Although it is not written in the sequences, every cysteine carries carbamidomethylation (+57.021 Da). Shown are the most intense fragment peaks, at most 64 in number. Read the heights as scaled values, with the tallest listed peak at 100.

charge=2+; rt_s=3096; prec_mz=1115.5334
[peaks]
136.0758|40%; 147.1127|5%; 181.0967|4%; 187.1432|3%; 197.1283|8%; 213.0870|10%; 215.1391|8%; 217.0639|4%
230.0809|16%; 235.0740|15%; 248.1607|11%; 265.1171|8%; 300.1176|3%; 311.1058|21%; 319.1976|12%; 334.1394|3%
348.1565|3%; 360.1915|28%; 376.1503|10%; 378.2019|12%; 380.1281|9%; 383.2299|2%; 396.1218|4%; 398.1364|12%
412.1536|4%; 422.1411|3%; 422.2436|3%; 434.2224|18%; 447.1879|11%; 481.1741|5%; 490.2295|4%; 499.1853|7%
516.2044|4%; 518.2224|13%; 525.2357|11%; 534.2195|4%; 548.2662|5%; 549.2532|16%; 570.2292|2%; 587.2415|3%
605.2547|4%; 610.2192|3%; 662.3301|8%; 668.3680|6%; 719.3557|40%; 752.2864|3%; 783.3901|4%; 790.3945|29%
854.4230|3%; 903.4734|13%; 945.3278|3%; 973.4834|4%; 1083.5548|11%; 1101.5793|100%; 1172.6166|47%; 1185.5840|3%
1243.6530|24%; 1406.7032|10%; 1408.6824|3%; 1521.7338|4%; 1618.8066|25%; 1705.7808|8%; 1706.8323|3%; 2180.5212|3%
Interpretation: ITYM(+15.99)SPDYAAPTLAGLDDATK
ID confidence: 99%
Modifications: oxidation on M4
Chemical formula: C98H152N22O35S
Theoretical neutral mass: 2229.0511 Da
Matched intensity: 83%
Cleavages seen: 18 of 20
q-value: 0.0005
Precursor neutral mass: 2229.052 Da
Peak identities: {"136.0758": "Imm-Y", "147.1127": "y1", "187.1432": "a2", "197.1283": "b2-H2O", "213.0870": "int PD", "215.1391": "b2", "217.0639": "int M(+15.99)S-H2O", "235.0740": "int M(+15.99)S", "248.1607": "y2", "265.1171": "int TY", "300.1176": "int SPD", "311.1058": "int YM(+15.99)", "319.1976": "y3", "360.1915": "b3-H2O", "376.1503": "int PDY", "378.2019": "b3", "380.1281": "int YM(+15.99)S-H2O", "383.2299": "int APTL", "398.1364": "int YM(+15.99)S", "412.1536": "int TYM(+15.99)", "434.2224": "y4", "447.1879": "int PDYA", "499.1853": "int TYM(+15.99)S", "518.2224": "int PDYAA", "525.2357": "b4", "549.2532": "y5", "662.3301": "y6", "719.3557": "y7", "790.3945": "y8", "903.4734": "y9", "1101.5793": "y11", "1172.6166": "y12", "1243.6530": "y13", "1406.7032": "y14", "1521.7338": "y15", "1618.8066": "y16"}

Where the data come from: Digestion enzyme: trypsin. Mass spectrometer: Q Exactive.